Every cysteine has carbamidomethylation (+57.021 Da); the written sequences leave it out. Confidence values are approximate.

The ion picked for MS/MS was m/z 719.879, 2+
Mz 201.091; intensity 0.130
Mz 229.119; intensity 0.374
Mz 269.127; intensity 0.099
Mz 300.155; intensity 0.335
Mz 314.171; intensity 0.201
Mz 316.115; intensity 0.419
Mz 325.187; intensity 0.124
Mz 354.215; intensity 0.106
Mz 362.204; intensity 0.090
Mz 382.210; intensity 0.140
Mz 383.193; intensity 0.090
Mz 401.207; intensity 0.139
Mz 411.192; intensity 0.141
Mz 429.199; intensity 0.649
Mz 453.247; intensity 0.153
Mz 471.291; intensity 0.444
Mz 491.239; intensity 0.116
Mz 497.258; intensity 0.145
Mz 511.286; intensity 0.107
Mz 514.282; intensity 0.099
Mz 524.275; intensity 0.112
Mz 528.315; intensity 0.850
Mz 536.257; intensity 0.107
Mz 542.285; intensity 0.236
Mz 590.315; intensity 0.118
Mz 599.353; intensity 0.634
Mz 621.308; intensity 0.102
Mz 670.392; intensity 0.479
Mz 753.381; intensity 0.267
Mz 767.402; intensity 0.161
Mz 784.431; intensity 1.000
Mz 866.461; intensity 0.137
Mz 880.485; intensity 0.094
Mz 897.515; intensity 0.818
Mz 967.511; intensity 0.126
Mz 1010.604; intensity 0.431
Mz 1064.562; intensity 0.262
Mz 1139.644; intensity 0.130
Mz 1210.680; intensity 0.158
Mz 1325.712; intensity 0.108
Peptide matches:
* IDAELLNAAGPNLK, secure
Chemical formula: C63H107N17O21
Calculated mass: 1437.7827 Da
Share of listed intensity explained: 83%
From protein: Glyoxylate reductase/hydroxypyruvate reductase (grhprb, A0A671UDP4)
Order taken from the database: P11-K14
Peak annotations: y4 (471.29), y5 (528.32), y6 (599.35), y7 (670.39), y8 (784.43), y9 (897.52), y10 (1010.60), y11 (1139.64), y12 (1210.68), y13 (1325.71), b2 (229.12), b3 (300.16), b4 (429.20), b5 (542.29), y5-NH3 (511.29), y8-NH3 (767.40), y9-NH3 (880.49), b4-H2O (411.19), b5-H2O (524.28), a4 (401.21), a5 (514.28), AE internal (201.09), GPN internal (269.13), AEL internal (314.17), DAE internal (316.12), PNL internal (325.19), GPNL internal (382.21)

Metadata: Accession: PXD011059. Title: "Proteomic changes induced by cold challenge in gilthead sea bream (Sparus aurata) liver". The sample was sourced from Sparus aurata. Sample conditions: material: liver (pool of three fish); time: t1 (end of 4-week cooling to 11 °C); medium: experimental feed formulation; setting: recirculating aquaculture system tanks; extract: urea/thiourea/CHAPS protein extract, filter-aided tryptic digest. Digested with trypsin. Instrument for these spectra: Q-Tof Ultima.